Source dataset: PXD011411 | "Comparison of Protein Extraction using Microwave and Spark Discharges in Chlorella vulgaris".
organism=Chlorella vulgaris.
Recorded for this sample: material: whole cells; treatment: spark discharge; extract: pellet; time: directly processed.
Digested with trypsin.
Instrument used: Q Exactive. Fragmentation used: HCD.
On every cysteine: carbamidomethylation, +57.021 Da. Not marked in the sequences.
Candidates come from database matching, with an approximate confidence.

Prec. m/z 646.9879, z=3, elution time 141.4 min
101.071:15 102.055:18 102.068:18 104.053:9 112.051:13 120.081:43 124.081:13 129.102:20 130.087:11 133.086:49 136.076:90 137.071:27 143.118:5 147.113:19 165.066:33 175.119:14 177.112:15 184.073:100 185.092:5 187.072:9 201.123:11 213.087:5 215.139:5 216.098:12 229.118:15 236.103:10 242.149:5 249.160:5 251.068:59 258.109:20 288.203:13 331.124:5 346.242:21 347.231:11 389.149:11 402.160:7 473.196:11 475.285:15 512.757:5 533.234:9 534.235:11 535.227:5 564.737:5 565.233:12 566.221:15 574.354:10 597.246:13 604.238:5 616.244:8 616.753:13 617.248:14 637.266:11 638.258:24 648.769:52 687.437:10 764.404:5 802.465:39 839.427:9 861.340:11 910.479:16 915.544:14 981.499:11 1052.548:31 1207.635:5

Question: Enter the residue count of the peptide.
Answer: Length: 17 residues.

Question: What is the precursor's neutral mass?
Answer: Multiplying (m/z − 1.00728) by 3 gives a neutral mass of 1937.942 Da.

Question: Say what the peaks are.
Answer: {"147.113": "y_1 +K", "347.231": "y_3 +SL", "475.285": "y_4 +Q", "574.354": "y_5 +V", "687.437": "y_6 +L", "802.465": "y_7 +D", "915.544": "y_8 +I", "1207.635": "y_10 +EY", "216.098": "b_2 +SQ", "331.124": "b_3 +D", "402.160": "b_4 +A", "473.196": "b_5 +A", "604.238": "b_6 +M", "861.340": "b_8 +QE", "129.102": "y_1-H2O", "130.087": "y_1-NH3", "258.109": "internal-DAA", "389.149": "internal-MQE", "101.071": "immonium Q", "102.055": "immonium E", "104.053": "immonium M", "136.076": "immonium Y"}

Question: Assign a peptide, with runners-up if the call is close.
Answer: SQDAAMQEYIDLVQSLK, 99%